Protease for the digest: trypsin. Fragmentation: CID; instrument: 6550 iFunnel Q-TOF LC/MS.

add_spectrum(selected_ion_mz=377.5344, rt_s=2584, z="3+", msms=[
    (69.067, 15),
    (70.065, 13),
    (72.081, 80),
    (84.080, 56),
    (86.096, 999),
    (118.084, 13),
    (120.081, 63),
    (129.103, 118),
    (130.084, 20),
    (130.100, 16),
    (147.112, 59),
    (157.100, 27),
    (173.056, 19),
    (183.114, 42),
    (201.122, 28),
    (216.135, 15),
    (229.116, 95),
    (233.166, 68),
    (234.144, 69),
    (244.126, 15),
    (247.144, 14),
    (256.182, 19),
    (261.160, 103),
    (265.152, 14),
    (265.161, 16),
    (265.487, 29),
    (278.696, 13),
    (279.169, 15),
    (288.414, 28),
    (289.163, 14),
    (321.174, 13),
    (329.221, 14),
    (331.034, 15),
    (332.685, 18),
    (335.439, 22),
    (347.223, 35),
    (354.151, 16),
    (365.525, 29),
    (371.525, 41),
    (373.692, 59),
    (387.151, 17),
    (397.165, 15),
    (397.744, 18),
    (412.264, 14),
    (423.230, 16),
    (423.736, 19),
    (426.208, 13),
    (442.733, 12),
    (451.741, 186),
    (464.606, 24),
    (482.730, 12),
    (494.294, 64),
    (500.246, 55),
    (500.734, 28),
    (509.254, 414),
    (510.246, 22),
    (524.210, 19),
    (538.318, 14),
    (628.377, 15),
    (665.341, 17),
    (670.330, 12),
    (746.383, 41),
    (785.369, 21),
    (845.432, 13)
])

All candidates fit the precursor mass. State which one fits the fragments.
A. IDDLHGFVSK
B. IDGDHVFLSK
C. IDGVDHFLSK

C, namely IDGVDHFLSK.

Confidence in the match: confident
Fragment assignments: 72.081 [immonium V], 84.080 [immonium K-NH3], 86.096 [immonium L/I], 120.081 [immonium F], 129.103 [y(1)-H2O], 130.084 [y(1)-NH3], 147.112 [y(1)], 173.056 [internal DG], 201.122 [a(2)], 216.135 [y(2)-H2O], 229.116 [b(2)], 234.144 [y(2)], 261.160 [internal FL], 329.221 [y(3)-H2O], 347.223 [y(3)], 371.525 [prec-H2O+++], 373.692 [y(6)++], 387.151 [internal DGVD], 423.230 [y(7)++], 442.733 [y(8)-H2O++], 451.741 [y(8)++], 494.294 [y(4)], 500.246 [y(9)-H2O++], 500.734 [y(9)-NH3++], 509.254 [y(9)++], 746.383 [y(6)]